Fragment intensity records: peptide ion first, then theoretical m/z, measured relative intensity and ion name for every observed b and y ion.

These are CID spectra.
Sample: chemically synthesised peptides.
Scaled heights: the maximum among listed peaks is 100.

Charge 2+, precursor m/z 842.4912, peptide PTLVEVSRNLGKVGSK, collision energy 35
291.166	16	y3
312.192	7	b3
390.235	31	y4
411.260	14	b4
479.793	5	y9²⁺
498.777	7	b9²⁺
518.330	7	y5
523.309	5	y10²⁺
540.303	16	b5
555.319	3	b10²⁺
572.844	5	y11²⁺
575.351	31	y6
583.830	9	b11²⁺
637.365	7	y12²⁺
639.371	21	b6
647.878	36	b12²⁺
686.899	16	y13²⁺
688.435	100	y7
697.412	93	b13²⁺
725.922	36	b14²⁺
726.403	22	b7
743.441	28	y14²⁺
769.438	91	b15²⁺
793.965	26	y15²⁺
802.478	36	y8
882.504	29	b8
958.579	9	y9
996.547	19	b9
1045.611	31	y10
1109.631	74	b10
1144.680	28	y11
1166.653	33	b11
1273.722	24	y12
1294.748	66	b12
1372.791	9	y13
1393.816	43	b13
1450.838	9	b14
1537.870	14	b15

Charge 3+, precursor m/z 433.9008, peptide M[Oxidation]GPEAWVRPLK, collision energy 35
205.064	8	b2
306.713	12	y5²⁺
399.753	8	y6²⁺
499.793	17	y8²⁺
548.319	100	y9²⁺
577.295	58	b10²⁺
612.419	8	y5

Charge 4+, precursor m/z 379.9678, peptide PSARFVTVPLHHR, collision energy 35
156.593	4	y2²⁺
175.119	11	y1
185.092	2	b2
225.122	13	y3²⁺
280.153	2	b5²⁺
312.178	20	y2
330.190	31	y5²⁺
369.214	2	y9³⁺
402.565	6	b11³⁺
412.230	2	b4
421.247	4	y10³⁺
429.745	14	b8²⁺
430.248	13	y7²⁺
444.926	27	y11³⁺
448.251	9	b12³⁺
449.237	34	y3
473.937	100	y12³⁺
478.272	21	b9²⁺
479.783	3	y8²⁺
534.814	3	b10²⁺
562.321	4	y4
603.343	8	b11²⁺
658.367	2	b6
659.374	16	y5
759.415	2	b7
858.483	4	b8
859.490	2	y7

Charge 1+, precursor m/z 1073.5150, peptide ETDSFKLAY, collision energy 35
346.124	2	b3
433.157	2	b4
494.297	11	y4
580.225	13	b5
641.366	3	y5
708.320	13	b6
728.398	11	y6
821.404	76	b7
843.425	3	y7
892.441	100	b8
944.472	4	y8